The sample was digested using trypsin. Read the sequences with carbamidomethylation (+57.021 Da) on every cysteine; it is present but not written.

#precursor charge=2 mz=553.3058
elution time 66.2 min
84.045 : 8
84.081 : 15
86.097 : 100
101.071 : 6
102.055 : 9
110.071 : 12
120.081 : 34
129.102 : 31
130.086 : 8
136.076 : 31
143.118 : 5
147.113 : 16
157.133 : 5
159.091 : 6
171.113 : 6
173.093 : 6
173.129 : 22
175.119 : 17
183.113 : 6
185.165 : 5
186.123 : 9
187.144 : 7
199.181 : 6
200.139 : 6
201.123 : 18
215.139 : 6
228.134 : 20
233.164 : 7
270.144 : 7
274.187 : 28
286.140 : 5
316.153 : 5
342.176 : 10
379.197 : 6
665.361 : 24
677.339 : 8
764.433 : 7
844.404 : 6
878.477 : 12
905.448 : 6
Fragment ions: 86.097 is imm L/I, 136.076 is imm Y, 175.119 is y1, 200.139 is a2, 228.134 is b2, 274.187 is y2, 342.176 is b3, 665.361 is y5, 764.433 is y6, 878.477 is y7
Interpretation: LNNVLYDVR 0.99
Modifications: none
Elemental formula: C49H80N14O15
Monoisotopic mass: 1104.5928 Da
Intensity explained: 46%
Backbone bonds with an ion: 5 of 8
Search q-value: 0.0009
Order not fixed by the main ion series: L1-N2, L5-D7